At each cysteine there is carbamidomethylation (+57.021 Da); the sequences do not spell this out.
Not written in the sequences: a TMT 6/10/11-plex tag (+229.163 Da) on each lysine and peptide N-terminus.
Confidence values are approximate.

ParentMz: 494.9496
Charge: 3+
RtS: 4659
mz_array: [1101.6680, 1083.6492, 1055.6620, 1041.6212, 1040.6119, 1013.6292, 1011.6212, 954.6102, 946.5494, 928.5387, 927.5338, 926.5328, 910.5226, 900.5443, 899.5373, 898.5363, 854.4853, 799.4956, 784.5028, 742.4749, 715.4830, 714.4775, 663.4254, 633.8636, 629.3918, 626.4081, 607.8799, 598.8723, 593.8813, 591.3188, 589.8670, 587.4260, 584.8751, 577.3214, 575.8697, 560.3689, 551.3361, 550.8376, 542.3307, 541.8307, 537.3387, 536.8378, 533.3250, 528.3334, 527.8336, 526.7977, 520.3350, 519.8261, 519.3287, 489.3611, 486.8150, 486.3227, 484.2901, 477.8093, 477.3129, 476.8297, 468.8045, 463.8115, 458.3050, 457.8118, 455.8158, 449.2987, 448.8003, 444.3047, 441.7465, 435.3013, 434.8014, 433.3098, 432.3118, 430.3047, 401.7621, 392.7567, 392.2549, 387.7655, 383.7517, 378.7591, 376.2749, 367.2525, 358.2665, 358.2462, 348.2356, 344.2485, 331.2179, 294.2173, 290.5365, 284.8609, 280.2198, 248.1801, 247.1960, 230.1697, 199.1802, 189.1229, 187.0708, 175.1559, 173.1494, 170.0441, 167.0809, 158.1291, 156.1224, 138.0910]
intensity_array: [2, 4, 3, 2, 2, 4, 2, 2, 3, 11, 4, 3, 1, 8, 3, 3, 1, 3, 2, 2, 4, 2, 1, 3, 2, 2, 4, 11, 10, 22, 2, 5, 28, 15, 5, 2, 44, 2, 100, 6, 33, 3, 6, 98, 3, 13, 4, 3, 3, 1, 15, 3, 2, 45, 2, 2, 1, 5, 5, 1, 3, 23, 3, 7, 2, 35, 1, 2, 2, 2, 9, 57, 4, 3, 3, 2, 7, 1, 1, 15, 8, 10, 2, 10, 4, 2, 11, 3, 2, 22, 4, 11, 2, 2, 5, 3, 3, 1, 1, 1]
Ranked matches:
* KQS[+79.9663]LGELIG: confident, 99%
PTMs: phosphorylation on S3 | Calculated monoisotopic mass: 1481.8260 Da | Error: +0.6 ppm | Matched intensity: 40% | Backbone bonds with an ion: 6 of 8 | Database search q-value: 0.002 | From protein: Triosephosphate isomerase (TPI1, P60174) | Residues: 19-27 | Taxon: Homo sapiens | Precursor neutral mass: 1481.827 Da | Specificity: one end was not made by the enzyme
Fragment assignments: 189.1229 = y2, 230.1697 = cleaved tag, 294.2173 = b1(2+), 358.2462 = b2(2+), 392.7567 = b3-H3PO4(2+), 441.7465 = b3(2+), 449.2987 = b4-H3PO4(2+), 477.8093 = b5-H3PO4(2+), 526.7977 = b5(2+), 542.3307 = b6-H3PO4(2+), 587.4260 = b1, 591.3188 = b6(2+), 598.8723 = b7-H3PO4(2+), 715.4830 = b2, 784.5028 = b3-H3PO4, 854.4853 = a3, 954.6102 = b5-H3PO4, 1083.6492 = b6-H3PO4

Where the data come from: Biological source: Homo sapiens. Conditions of this sample: strain: HuCCT1; material: biliary tract cancer cells; extract: IMAC phosphopeptide enrichment. Digestion enzyme: trypsin. Run on Q Exactive.